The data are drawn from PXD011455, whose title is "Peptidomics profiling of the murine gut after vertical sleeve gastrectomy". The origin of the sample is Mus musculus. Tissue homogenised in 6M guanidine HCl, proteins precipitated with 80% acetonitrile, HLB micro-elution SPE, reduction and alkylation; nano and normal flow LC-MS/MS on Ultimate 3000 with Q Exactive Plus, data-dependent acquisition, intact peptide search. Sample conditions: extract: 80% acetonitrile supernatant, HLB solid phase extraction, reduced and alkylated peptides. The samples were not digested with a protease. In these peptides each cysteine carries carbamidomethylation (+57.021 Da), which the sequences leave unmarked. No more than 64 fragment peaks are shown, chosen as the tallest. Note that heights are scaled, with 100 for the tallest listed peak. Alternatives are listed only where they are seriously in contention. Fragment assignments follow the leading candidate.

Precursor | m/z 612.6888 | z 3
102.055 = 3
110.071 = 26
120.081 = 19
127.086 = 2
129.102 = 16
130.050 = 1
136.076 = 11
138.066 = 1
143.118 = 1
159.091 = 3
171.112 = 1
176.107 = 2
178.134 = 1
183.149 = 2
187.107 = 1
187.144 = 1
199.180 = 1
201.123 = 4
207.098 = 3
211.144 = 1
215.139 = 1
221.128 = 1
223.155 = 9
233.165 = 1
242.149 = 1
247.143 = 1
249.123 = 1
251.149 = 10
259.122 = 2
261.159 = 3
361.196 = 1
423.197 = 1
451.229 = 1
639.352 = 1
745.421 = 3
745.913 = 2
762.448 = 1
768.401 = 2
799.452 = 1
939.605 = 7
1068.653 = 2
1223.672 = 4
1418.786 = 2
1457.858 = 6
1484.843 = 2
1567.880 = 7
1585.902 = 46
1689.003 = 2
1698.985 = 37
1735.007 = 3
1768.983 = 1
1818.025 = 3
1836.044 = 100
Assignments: y8 (939.605), y9 (1068.653), y13 (1585.902), y14 (1698.985), b2 (251.149), b6 (768.401), y1-H2O (102.055), y2-H2O (215.139), y13-H2O (1567.880), b3-H2O (361.196), b11-NH3 (1418.786), b12-NH3++ (745.421), a2 (223.155), prec (1836.044), internal-PI-CO (183.149), internal-PI (211.144), internal-LF-CO (233.165), internal-LQ (242.149), internal-LF (261.159), immonium H (110.071), immonium F (120.081)
Matches:
#1 HLQLFEELRRLAPIT	90%
Mods: none
Calculated monoisotopic mass: 1835.0418 Da
Precursor mass error: +1.5 ppm
Explained intensity: 77%
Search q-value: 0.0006
From protein: Pyruvate kinase PKM (Pkm, P52480)
Position in protein: 391-405
Species: Mus musculus
Neutral mass: 1835.045 Da
Residues the ladder does not order: Q3-E6, L8-T15